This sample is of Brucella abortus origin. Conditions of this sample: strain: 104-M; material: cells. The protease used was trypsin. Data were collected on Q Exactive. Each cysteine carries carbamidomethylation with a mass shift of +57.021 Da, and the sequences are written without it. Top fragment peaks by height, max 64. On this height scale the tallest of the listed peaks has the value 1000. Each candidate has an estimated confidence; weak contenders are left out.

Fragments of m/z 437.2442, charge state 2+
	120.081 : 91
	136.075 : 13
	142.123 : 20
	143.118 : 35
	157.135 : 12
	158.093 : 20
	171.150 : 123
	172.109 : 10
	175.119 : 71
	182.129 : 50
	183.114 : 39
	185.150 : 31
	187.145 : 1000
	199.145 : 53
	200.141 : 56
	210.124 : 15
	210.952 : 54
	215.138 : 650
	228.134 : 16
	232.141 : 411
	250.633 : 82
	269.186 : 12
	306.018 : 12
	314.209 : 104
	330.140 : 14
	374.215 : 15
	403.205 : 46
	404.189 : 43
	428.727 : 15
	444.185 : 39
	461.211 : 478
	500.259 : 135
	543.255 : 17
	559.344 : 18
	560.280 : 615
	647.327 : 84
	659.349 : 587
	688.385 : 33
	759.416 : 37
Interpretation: TLVVGGDGR, 0.99
Theoretical neutral mass: 872.4716 Da | Matched intensity: 82% | Backbone bonds with an ion: 6 of 8 | Protein match: phosphoglucomutase (alpha-D-glucose-1,6-bisphosphate-dependent) (pgm, Q57FV8) | Protein positions: 52-60 | Protein's organism: Brucella abortus | Observed mass: 872.474 Da | Stretches of unproven order: T1-L2, G6-D7
Peak labels:
175.119: y1
232.141: y2
404.189: y4
461.211: y5
560.280: y6
659.349: y7
215.138: b2
314.209: b3
158.093: y1-NH3
330.140: y3-NH3
444.185: y5-NH3
543.255: y6-NH3
187.145: a2
428.727: precursor-NH3++
171.150: int VV-CO
199.145: int VV